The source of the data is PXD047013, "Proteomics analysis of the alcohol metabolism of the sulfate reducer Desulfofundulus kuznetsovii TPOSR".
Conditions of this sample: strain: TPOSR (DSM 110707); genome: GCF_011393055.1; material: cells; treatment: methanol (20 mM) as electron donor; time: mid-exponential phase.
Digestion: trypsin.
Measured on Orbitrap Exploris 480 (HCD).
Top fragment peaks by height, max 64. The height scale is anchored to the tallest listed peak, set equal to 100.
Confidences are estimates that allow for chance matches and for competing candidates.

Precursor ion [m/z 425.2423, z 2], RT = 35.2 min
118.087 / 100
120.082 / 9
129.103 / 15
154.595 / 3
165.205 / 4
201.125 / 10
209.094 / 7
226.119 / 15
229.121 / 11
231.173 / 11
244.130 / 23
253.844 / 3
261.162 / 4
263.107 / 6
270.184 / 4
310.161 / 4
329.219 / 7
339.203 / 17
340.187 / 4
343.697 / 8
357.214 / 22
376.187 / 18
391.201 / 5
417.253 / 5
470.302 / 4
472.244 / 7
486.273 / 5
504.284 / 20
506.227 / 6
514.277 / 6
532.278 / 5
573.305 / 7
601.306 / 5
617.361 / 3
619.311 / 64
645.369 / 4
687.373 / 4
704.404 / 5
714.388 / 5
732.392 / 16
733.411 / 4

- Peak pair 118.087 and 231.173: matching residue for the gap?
  The spacing of 113.086 matches leucine or isoleucine (L/I), whose residue mass is 113.084.

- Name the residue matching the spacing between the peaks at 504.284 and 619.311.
  The interval measures 115.027 and matches aspartate (D), residue mass 115.027.

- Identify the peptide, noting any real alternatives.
  * DKIFDLV - good

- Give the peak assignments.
  y1 at 118.087, imm(F) at 120.082, int. DL-28 at 201.125, b2-18 at 226.119, int. DL at 229.121, y2 at 231.173, b2 at 244.130, int. IF at 261.162, b5^2 at 310.161, a3 at 329.219, b3-18 at 339.203, b3-17 at 340.187, b3 at 357.214, int. IFD at 376.187, b4-18 at 486.273, b4 at 504.284, b5-18 at 601.306, b5 at 619.311, a6 at 704.404, b6-18 at 714.388, b6 at 732.392

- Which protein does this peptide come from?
  Uncharacterized protein (GFC01_09840, A0A6N7IR48, Desulfofundulus thermobenzoicus), residues 74 to 80; the same sequence is also encoded elsewhere (other genes: 1).

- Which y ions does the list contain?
  y1 and y2.